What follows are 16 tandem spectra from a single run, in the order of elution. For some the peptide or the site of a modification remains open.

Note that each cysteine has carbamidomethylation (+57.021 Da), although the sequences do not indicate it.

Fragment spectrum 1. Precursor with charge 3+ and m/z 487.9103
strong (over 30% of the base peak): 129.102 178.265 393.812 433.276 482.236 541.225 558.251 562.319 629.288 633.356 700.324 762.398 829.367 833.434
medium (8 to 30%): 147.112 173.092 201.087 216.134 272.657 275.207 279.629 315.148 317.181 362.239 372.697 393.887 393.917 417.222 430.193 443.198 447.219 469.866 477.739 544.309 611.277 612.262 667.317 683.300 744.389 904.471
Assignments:
mz,ion
147.112,y1
275.207,y2
362.239,y3
433.276,y4
562.319,y5
633.356,y6
317.181,y6²⁺
762.398,y7
833.434,y8
417.222,y8²⁺
904.471,y9
667.317,y13²⁺
430.193,b4
558.251,b5
279.629,b5²⁺
629.288,b6
315.148,b6²⁺
700.324,b7
829.367,b8
129.102,y1-H2O
544.309,y5-H2O
272.657,y5-H2O²⁺
744.389,y7-H2O
372.697,y7-H2O²⁺
541.225,b5-NH3
611.277,b6-H2O
612.262,b6-NH3
683.300,b7-NH3
216.134,a2
482.236,p-NH3³⁺
173.092,int. AE-CO
201.087,int. AE
Leading candidate: KDDAQAAEAEASKK
Confidence in the match: 99%

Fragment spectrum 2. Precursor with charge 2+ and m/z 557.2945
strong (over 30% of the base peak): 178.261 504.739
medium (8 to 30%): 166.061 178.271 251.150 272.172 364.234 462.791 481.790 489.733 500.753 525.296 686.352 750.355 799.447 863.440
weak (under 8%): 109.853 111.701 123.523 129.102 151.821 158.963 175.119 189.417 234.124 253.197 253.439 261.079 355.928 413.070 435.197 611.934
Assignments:
mz,ion
175.119,y1
750.355,y7
863.440,y8
251.150,b2
364.234,b3
Leading candidate: HLLSGSCIAR
Confidence in the match: 90%

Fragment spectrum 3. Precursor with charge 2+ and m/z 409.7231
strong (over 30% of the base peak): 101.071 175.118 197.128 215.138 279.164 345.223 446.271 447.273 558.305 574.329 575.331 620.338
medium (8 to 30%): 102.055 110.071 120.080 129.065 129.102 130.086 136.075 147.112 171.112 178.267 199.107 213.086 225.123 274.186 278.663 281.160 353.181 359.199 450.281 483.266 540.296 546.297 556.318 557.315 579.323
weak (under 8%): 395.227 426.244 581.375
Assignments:
mz,ion
147.112,y1
395.227,y3
620.338,y5
359.199,y6²⁺
199.107,b2
129.102,y1-H2O
130.086,y1-NH3
171.112,a2
101.071,Imm-Q
120.080,Imm-F
Leading candidate: TPPQTFK
Confidence in the match: 90%

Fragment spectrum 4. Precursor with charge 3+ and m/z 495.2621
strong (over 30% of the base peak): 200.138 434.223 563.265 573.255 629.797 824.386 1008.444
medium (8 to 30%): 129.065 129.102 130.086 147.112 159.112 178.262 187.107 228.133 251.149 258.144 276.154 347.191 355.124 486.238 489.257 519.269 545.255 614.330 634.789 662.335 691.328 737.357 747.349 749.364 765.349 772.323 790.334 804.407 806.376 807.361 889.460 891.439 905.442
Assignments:
mz,ion
147.112,y1
614.330,y10²⁺
129.102,y1-H2O
130.086,y1-NH3
258.144,y2-NH3
489.257,p-H2O³⁺
Leading candidate: QQPDKELEIQQK
Confidence in the match: 60%
Apparently also in the isolation window: NIIHGSDSVESAEK/3 at m/z 495.91, with b2 228.133, y2 276.154, y3 347.191, y4 434.223, y5 563.265, y6 662.335, b7 737.357, y7 749.364, b8 824.386, y10 1008.444

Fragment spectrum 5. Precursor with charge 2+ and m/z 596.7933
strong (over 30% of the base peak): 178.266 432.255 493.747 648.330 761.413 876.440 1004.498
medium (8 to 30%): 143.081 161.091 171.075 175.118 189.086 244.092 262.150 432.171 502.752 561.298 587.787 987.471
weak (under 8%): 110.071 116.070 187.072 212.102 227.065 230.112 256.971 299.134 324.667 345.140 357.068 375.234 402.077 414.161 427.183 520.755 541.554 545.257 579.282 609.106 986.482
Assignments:
mz,ion
175.118,y1
262.150,y2
375.234,y3
432.255,y4
561.298,y5
648.330,y6
324.667,y6²⁺
761.413,y7
876.440,y8
1004.498,y9
502.752,y9²⁺
189.086,b2
432.171,b4
545.257,b5
986.482,y9-H2O
987.471,y9-NH3
493.747,y9-H2O²⁺
171.075,b2-H2O
299.134,b3-H2O
414.161,b4-H2O
161.091,a2
587.787,p-H2O²⁺
187.072,int. EG
212.102,int. TQ-H2O
230.112,int. TQ
244.092,int. QD
345.140,int. TQD
Leading candidate: STQDLSEGISR
Confidence in the match: 99%

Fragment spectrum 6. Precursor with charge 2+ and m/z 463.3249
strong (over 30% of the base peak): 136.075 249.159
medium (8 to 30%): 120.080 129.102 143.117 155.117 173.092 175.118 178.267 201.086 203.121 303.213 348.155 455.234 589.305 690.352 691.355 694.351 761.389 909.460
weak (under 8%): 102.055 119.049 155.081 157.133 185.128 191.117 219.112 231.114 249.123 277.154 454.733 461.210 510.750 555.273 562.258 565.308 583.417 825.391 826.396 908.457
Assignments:
mz,ion
583.417,y5
129.102,y1-H2O
Leading candidate: ITKPLLLK
Confidence in the match: 60%
Apparently also in the isolation window: YLAEFATGNDRK/3 at m/z 462.23, with b2 277.154, y2 303.213, y5 589.305, y6 690.352, y7 761.389, y8 908.457

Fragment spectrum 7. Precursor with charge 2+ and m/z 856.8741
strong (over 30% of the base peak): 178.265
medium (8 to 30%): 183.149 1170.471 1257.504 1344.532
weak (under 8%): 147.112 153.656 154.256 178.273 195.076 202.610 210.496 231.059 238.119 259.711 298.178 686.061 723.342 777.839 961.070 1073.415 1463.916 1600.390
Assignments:
mz,ion
147.112,y1
1073.415,y8
1170.471,y9
1257.504,y10
1344.532,y11
777.839,y13²⁺
238.119,b3-H2O
Leading candidate: ASPLSSPGCFECCIK
Confidence in the match: 90%

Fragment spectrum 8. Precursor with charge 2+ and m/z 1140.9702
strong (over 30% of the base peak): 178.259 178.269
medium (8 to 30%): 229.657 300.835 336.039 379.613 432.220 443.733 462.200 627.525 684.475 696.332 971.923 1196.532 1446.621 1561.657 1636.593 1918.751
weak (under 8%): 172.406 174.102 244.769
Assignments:
mz,ion
432.220,y3
696.332,y5
1196.532,y9
1446.621,y11
1561.657,y12
Leading candidate: TM[Oxidation]NDLEDSYGQEWTYEQR
Confidence in the match: 90%

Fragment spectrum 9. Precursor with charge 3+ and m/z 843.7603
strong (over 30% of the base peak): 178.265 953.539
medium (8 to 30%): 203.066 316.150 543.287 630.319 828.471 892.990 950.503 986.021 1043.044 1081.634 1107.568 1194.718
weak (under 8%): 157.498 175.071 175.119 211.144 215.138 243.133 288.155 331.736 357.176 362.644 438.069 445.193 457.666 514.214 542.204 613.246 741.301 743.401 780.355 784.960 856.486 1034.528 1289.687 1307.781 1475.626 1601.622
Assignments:
mz,ion
175.119,y1
543.287,y5
630.319,y6
743.401,y7
856.486,y8
953.539,y9
1081.634,y10
1194.718,y11
784.960,y15²⁺
828.471,y16²⁺
892.990,y17²⁺
950.503,y18²⁺
986.021,y19²⁺
1043.044,y20²⁺
1107.568,y21²⁺
203.066,b2
316.150,b3
445.193,b4
1034.528,y20-NH3²⁺
542.204,b5-NH3
613.246,b6-NH3
780.355,b15-NH3²⁺
175.071,a2
288.155,a3
211.144,int. PL
215.138,int. IE-CO
243.133,int. IE
357.176,int. IEN
Leading candidate: SDIENADESSSSILKPLISPAAER
Confidence in the match: 99%

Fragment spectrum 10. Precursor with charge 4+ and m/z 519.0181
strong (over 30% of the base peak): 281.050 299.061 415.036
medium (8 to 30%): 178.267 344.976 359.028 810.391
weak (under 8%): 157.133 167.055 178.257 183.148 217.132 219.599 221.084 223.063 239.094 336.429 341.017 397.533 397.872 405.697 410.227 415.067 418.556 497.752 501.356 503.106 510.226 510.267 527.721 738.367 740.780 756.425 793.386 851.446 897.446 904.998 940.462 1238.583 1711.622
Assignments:
mz,ion
810.391,y6
405.697,y6²⁺
793.386,b8
940.462,b9
Leading candidate: GVSSPDHIFLPIPNWEHK
Confidence in the match: 60%

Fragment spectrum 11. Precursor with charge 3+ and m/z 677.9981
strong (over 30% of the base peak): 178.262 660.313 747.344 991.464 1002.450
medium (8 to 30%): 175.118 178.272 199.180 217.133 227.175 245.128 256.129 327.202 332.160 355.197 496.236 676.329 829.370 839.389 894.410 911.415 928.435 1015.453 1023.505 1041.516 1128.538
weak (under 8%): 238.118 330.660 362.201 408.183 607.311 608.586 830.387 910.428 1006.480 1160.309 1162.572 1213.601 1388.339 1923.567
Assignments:
mz,ion
175.118,y1
660.313,y5
330.660,y5²⁺
747.344,y6
894.410,y7
991.464,y8
496.236,y8²⁺
928.435,b9
1041.516,b10
910.428,b9-H2O
911.415,b9-NH3
1023.505,b10-H2O
217.133,int. PF-CO
245.128,int. PF
332.160,int. PFS
Leading candidate: QGDKEAELGLPFSPLCDR
Confidence in the match: 90%

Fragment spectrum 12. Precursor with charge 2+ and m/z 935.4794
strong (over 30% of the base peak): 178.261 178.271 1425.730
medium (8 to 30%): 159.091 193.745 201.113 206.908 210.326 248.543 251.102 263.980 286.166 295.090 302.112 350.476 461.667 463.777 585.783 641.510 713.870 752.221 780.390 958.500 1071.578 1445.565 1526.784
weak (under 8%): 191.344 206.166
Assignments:
mz,ion
958.500,y8
1071.578,y9
1425.730,y12
1526.784,y13
Leading candidate: ETITPEQLQIAEDNLR
Confidence in the match: 90%

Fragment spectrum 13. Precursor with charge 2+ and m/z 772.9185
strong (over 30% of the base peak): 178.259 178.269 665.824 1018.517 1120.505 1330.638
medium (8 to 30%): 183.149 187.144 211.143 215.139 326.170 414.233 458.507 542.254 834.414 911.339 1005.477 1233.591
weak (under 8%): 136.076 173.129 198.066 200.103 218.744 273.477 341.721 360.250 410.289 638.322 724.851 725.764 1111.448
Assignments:
mz,ion
1018.517,y9
200.103,b2
414.233,b4
Leading candidate: QATLIPDEVFNAVK
Confidence in the match: 60%
Apparently also in the isolation window: TIPIDGNFFTYTR/2 at m/z 772.89, with b2 215.139, y6 834.414, y8 1005.477, y9 1120.505, y10 1233.591, y11 1330.638

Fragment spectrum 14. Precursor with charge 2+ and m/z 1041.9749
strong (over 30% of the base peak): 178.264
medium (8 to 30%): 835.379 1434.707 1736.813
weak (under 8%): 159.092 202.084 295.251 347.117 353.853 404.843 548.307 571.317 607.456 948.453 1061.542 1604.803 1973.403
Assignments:
mz,ion
835.379,y7
948.453,y8
1061.542,y9
1434.707,y12
1736.813,y15
347.117,b2
159.092,Imm-W
Leading candidate: WCSNTPFELIATEETER
Confidence in the match: 90%

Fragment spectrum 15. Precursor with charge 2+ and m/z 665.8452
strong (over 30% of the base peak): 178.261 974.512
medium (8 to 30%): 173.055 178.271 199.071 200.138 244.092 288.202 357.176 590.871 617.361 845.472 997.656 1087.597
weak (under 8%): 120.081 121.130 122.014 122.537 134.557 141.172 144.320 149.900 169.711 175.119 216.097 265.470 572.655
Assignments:
mz,ion
175.119,y1
288.202,y2
617.361,y5
845.472,y7
974.512,y8
1087.597,y9
173.055,b2
244.092,b3
357.176,b4
216.097,a3
Leading candidate: DGAIEDIITDLR
Confidence in the match: 99%

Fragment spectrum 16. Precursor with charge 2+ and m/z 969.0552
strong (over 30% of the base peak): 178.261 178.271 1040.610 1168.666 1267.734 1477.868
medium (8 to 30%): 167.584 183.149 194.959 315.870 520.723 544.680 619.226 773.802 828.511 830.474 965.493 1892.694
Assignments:
mz,ion
830.474,y7
1040.610,y9
1168.666,y10
1267.734,y11
1477.868,y13
Leading candidate: SLSTAPIVQPLSIQDLVR
Confidence in the match: 90%

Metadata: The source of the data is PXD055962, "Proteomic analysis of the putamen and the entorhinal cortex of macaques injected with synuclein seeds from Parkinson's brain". Recorded for this sample: organism: Papio (baboon). Protease for the digest: trypsin. Run on Orbitrap Fusion Lumos, fragmented with HCD.